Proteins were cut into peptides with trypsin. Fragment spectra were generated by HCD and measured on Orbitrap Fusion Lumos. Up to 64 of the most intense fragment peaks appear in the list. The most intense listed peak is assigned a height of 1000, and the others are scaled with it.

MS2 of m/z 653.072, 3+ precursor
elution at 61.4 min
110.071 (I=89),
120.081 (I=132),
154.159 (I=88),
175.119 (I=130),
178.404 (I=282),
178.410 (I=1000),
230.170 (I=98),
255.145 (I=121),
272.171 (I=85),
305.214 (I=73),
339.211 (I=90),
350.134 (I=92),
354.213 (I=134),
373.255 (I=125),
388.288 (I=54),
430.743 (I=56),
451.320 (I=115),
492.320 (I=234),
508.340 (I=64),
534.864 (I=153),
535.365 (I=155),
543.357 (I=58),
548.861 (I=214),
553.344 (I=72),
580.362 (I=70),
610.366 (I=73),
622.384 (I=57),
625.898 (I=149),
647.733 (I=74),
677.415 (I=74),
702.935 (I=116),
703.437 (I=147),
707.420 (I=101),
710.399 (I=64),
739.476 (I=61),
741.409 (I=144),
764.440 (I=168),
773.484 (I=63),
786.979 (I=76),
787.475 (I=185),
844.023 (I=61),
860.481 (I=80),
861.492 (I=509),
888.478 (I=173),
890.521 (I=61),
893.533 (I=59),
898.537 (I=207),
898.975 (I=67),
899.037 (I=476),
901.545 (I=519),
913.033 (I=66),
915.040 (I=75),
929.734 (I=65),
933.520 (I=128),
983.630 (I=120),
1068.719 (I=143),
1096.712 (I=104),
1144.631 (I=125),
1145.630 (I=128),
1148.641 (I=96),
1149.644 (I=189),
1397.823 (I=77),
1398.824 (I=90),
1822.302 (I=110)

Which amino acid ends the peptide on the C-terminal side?
It is arginine (R).

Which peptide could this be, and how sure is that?
(tmtpro)-VRPVLNLPGPGPALPR
Probability: 99%

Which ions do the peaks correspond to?
861.49,y9
492.32,b6^2
548.86,b7^2
764.44,y8
625.90,b9^2
703.44,b11^2+i
1068.72,a7
354.21,y7^2
175.12,y1
255.15,y2-NH3
983.63,b6
702.94,b11^2
1096.71,b7
707.42,y7
1398.82,y14+i
272.17,y2
1397.82,y14
786.98,b13^2
610.37,y6
305.21,whole tag
553.34,y5
739.48,b4-NH3
543.36,b2-NH3

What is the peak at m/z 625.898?
That peak, m/z 625.898, is b9^2: the first 9 residues (VRPVLNLPG), charge 2+.